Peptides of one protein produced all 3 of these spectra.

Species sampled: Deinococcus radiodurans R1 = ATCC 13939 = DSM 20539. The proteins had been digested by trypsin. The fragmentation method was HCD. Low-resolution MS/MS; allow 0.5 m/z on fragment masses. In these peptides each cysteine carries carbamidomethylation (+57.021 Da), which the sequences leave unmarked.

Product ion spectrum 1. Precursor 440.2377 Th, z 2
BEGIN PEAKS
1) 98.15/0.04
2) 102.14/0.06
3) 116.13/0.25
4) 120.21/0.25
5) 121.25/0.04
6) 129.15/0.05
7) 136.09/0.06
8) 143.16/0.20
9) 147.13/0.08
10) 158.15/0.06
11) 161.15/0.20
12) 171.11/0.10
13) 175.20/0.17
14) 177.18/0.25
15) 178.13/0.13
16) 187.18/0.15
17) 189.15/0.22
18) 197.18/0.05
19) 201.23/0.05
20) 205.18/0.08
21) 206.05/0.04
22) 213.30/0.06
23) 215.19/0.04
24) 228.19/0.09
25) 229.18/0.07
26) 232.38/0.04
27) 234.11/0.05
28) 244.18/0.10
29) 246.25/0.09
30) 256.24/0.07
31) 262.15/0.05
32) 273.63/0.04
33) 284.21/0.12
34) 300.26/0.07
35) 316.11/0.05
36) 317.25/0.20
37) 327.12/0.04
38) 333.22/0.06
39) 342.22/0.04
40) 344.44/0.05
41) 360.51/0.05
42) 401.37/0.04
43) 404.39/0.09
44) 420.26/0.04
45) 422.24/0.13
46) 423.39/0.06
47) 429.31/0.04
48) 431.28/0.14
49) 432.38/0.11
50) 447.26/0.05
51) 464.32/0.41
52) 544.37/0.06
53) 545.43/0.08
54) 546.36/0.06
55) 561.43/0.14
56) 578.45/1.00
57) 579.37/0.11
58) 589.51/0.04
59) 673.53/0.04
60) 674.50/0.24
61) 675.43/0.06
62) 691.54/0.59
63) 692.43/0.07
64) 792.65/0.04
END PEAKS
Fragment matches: 175.20 [y1], 246.25 [y2], 317.25 [y3], 464.32 [y4], 578.45 [y5], 691.54 [y6], 792.65 [y7], 189.15 [b2], 158.15 [y1-NH3], 228.19 [y2-H2O], 300.26 [y3-NH3], 447.26 [y4-NH3], 561.43 [y5-NH3], 674.50 [y6-NH3], 171.11 [b2-H2O], 284.21 [b3-H2O], 545.43 [b5-H2O], 161.15 [a2], 431.28 [precursor-H2O(2+)], 120.21 [F immonium], 579.37 [y5 isotope], 675.43 [y6-NH3 isotope], 692.43 [y6 isotope]
Candidate sequences:
#1 STINFAAR (0.99)

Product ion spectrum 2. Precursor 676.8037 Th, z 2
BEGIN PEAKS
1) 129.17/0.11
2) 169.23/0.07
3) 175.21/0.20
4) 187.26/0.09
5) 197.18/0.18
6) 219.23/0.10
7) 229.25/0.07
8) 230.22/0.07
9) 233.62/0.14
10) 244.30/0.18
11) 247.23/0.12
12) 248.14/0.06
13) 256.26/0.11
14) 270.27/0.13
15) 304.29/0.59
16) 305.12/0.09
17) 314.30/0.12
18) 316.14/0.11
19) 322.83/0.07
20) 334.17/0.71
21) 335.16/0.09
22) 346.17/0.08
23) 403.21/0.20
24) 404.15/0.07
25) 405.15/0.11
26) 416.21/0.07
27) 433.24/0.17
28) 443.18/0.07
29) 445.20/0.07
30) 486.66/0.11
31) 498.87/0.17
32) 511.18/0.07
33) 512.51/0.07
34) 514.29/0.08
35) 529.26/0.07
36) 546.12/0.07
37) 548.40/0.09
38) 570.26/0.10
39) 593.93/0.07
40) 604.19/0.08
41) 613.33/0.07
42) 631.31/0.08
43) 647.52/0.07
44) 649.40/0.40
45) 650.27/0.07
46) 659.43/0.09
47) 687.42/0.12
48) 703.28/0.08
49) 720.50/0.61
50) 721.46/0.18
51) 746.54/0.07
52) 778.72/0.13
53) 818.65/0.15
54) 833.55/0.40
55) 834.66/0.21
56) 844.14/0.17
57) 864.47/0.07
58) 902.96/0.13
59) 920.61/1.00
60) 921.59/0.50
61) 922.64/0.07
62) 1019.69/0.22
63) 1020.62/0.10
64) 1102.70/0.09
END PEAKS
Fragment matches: 175.21 [y1], 304.29 [y2], 548.40 [y4], 649.40 [y5], 720.50 [y6], 833.55 [y7], 920.61 [y8], 1019.69 [y9], 187.26 [b2], 334.17 [b3], 433.24 [b4], 631.31 [y5-H2O], 169.23 [b2-H2O], 316.14 [b3-H2O], 650.27 [y5 isotope], 721.46 [y6 isotope], 834.66 [y7 isotope], 921.59 [y8 isotope], 1020.62 [y9 isotope]
Candidate sequences:
#1 GEM(ox)VSLATEDER (0.99)

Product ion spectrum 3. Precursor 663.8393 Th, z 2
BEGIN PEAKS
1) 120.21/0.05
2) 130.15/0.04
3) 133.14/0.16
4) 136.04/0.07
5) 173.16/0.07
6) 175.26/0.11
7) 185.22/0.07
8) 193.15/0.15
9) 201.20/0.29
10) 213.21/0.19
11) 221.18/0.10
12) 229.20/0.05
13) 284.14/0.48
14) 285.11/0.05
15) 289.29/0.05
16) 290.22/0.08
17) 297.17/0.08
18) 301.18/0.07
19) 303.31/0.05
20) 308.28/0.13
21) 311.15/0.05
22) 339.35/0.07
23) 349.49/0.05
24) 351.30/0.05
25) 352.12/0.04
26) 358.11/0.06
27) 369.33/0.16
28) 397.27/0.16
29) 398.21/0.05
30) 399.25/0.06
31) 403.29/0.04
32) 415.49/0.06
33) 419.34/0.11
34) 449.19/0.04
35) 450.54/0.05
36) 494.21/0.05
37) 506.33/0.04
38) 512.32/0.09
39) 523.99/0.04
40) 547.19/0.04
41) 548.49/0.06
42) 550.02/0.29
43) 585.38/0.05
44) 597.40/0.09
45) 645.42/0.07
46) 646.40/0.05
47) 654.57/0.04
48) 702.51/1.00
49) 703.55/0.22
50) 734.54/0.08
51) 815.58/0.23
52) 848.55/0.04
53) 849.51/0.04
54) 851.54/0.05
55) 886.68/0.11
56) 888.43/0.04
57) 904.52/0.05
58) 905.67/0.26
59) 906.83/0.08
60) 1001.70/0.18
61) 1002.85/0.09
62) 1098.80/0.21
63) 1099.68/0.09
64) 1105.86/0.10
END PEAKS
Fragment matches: 175.26 [y1], 419.34 [y3], 702.51 [y6], 815.58 [y7], 886.68 [y8], 1001.70 [y9], 1098.80 [y10], 550.02 [y10(2+)], 229.20 [b2], 512.32 [b5], 308.28 [b3-H2O], 201.20 [a2], 597.40 [y11-H2O(2+) or a6], 703.55 [y6 isotope], 1002.85 [y9 isotope], 1099.68 [y10 isotope]
Candidate sequences:
#1 DLPDALPADMIR (0.99)

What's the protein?
Gliding motility protein (DR_0853, Q9RW16).

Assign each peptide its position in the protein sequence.
STINFAAR (2-9), GEMVSLATEDER (42-53), DLPDALPADMIR (144-155).

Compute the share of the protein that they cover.
16% coverage, from 32 of 196 residues.